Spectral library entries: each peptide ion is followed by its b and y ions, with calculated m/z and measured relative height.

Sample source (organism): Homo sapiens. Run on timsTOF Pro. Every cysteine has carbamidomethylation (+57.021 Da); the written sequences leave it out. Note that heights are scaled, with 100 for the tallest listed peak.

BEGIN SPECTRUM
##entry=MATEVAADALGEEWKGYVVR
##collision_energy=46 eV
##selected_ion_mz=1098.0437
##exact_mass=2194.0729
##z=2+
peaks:
	{274.187, 70} [y2]
	{373.256, 59} [y3]
	{433.175, 36} [b4]
	{532.244, 67} [b5]
	{536.319, 74} [y4]
	{593.341, 89} [y5]
	{603.281, 66} [b6]
	{674.318, 55} [b7]
	{721.436, 100} [y6]
	{789.345, 50} [b8]
	{860.382, 75} [b9]
	{907.515, 49} [y7]
	{973.466, 46} [b10]
	{1036.557, 15} [y8]
	{1165.600, 57} [y9]
	{1222.621, 44} [y10]
	{1288.573, 71} [b13]
	{1335.706, 58} [y11]
	{1406.743, 38} [y12]
	{1521.770, 36} [y13]
	{1592.807, 49} [y14]
	{1663.844, 19} [y15]
END SPECTRUM

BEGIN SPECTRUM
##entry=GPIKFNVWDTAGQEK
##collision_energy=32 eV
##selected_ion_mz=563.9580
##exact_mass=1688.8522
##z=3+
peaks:
	{268.166, 97} [b3]
	{404.214, 81} [y3]
	{461.235, 87} [y4]
	{532.273, 31} [y5]
	{543.329, 80} [b5]
	{633.320, 47} [y6]
	{657.372, 48} [b6]
	{711.854, 25} [y12²⁺]
	{748.347, 79} [y7]
	{756.440, 100} [b7]
	{934.427, 8} [y8]
END SPECTRUM

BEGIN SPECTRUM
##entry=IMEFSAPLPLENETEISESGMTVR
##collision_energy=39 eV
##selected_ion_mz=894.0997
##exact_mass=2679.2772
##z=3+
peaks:
	{374.174, 85} [b3]
	{490.247, 82} [y9²⁺]
	{506.276, 55} [y4]
	{521.243, 58} [b4]
	{563.297, 68} [y5]
	{608.275, 97} [b5]
	{650.329, 84} [y6]
	{669.814, 100} [y12²⁺]
	{679.312, 97} [b6]
	{776.365, 70} [b7]
	{779.372, 62} [y7]
	{866.404, 48} [y8]
	{889.449, 10} [b8]
	{896.425, 67} [y16²⁺]
	{979.488, 49} [y9]
	{986.502, 75} [b9]
	{1001.494, 67} [y18²⁺]
	{1037.012, 91} [y19²⁺]
	{1099.586, 87} [b10]
	{1108.530, 72} [y10]
	{1209.578, 79} [y11]
	{1452.663, 21} [y13]
	{1694.790, 9} [y15]
END SPECTRUM

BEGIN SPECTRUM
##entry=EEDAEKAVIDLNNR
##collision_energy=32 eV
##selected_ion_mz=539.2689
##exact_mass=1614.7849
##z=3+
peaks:
	{403.205, 82} [y3]
	{516.289, 41} [y4]
	{586.325, 74} [y10²⁺]
	{631.316, 81} [y5]
	{679.357, 100} [y12²⁺]
	{744.400, 65} [y6]
	{843.468, 43} [y7]
	{914.505, 54} [y8]
END SPECTRUM